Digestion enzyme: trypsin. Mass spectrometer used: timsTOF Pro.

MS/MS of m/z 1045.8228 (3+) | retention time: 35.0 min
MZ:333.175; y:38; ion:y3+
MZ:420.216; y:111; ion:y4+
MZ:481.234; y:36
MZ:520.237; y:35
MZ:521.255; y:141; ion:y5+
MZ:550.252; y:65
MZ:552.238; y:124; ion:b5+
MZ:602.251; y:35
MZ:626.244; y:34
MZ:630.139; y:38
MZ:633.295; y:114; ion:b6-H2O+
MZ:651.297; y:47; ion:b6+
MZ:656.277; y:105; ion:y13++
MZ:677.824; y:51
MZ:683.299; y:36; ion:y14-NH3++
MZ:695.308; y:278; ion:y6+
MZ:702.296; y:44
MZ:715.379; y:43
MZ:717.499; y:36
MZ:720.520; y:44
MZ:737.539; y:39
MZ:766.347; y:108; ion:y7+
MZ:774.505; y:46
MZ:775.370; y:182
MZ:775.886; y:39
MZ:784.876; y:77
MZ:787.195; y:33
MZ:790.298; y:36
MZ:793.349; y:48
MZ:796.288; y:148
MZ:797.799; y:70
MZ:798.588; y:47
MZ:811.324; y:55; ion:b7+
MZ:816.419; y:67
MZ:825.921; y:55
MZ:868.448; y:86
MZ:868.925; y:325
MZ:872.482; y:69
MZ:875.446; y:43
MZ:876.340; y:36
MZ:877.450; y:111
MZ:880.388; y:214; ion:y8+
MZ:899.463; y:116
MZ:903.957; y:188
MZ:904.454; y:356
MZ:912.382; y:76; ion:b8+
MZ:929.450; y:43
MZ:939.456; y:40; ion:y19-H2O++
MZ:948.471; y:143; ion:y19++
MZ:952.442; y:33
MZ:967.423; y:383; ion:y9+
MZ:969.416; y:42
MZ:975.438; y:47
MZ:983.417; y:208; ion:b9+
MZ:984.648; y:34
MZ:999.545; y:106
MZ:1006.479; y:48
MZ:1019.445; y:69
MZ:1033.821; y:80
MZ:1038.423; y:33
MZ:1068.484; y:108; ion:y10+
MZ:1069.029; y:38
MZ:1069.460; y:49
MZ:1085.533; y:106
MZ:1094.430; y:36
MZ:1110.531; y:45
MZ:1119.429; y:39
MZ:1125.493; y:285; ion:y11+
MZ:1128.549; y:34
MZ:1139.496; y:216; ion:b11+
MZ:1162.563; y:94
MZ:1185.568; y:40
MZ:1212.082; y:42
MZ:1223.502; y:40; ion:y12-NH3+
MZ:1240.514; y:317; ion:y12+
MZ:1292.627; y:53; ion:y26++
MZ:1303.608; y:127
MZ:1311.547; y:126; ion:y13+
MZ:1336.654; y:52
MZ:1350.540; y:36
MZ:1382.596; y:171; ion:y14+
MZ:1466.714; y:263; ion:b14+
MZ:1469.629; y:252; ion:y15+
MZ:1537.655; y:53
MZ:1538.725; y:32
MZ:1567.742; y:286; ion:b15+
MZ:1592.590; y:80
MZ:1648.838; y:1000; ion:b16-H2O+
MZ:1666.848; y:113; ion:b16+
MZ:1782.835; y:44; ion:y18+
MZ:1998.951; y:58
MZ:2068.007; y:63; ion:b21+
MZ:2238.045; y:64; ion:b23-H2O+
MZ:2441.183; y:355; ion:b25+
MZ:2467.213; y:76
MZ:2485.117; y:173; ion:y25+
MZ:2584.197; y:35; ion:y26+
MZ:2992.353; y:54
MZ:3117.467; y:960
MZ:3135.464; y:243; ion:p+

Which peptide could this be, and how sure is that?
TYTDAVC[+57.0215]TAGVTLLTVSAADGTSNAC[+71.0371]TSDAK, very likely, 90%

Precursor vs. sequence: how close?
From the calculated m/z, 1045.8201, an error of +2.6 ppm follows.

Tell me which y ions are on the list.
y3, y4, y5, y6, y7, y8, y9, y10, y11, y12, y13, y14, y15, y18, y19, y25 and y26.